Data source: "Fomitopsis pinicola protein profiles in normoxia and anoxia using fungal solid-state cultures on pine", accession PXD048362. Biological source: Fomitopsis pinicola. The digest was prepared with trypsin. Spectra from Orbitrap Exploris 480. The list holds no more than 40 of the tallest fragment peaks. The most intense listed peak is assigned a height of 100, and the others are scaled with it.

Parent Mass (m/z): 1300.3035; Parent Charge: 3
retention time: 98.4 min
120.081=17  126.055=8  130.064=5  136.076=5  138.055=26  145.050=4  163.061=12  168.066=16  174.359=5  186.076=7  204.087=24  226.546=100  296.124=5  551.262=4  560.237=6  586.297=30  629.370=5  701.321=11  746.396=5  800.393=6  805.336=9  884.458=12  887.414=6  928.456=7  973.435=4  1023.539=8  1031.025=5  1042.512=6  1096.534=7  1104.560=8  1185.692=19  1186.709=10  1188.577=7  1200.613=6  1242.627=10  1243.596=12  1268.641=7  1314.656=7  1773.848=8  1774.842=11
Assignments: 586.297 is y5, 701.321 is y6, 928.456 is y8, 1242.627 is y12, 1773.848 is y17, 887.414 is y17^2, 800.393 is b14^2, 1023.539 is y9-18, 120.081 is imm F, 136.076 is imm Y, 1774.842 is y17 isotope
ID: FTFPNGAKPYFTLDLANDLPESFAGGSLNIDPEQGR
Match confidence: possible, 60%